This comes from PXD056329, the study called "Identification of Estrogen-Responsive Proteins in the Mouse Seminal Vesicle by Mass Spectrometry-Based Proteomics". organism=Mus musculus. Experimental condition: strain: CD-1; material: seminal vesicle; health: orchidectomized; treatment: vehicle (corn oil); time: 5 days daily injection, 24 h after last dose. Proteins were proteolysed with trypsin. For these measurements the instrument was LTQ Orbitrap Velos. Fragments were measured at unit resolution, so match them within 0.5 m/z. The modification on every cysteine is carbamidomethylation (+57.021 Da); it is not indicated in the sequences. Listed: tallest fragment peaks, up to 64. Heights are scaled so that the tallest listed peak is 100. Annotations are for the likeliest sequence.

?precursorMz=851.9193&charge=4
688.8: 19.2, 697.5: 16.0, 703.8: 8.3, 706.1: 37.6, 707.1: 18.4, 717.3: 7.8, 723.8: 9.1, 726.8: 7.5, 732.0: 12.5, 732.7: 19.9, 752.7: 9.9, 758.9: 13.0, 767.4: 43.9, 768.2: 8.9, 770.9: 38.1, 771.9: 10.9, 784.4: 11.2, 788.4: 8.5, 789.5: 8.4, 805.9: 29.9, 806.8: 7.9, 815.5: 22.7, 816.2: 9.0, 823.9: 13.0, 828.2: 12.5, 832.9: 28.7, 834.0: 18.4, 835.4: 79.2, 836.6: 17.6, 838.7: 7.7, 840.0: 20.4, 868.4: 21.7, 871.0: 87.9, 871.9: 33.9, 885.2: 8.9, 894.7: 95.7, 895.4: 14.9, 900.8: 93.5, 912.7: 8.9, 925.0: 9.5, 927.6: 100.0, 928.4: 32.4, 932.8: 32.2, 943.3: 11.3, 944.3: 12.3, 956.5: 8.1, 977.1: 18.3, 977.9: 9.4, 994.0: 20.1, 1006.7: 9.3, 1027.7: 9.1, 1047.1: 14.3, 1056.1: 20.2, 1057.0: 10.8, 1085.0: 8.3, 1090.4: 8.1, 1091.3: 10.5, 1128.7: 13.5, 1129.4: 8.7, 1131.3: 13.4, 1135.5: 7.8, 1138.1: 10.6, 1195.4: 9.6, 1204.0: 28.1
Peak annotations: y8 (956.5), y13^2 (770.9), y14^2 +E (835.4), y15^2 +A (871.0), y16^2 +L (927.6), y17^2 +V (977.1), y18^2 +T (1027.7), y19^2 +G (1056.1), y24^3 (900.8), b6 (706.1), b10 (1131.3), b13^2 +YGT (726.8), b15^2 +VL (832.9), b17^2 +AE (932.8), b16^2 or y23^3 (868.4), b6+i (707.1)
Best candidate: CCAEANPPACYGTVLAEFQPLVEEPKNLVK
Reliability: fairly confident
Mods: only the fixed ones; Calculated monoisotopic mass: 3403.6251 Da; Error: +6.8 ppm; Intensity explained: 45%; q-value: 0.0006; Observed mass: 3403.648 Da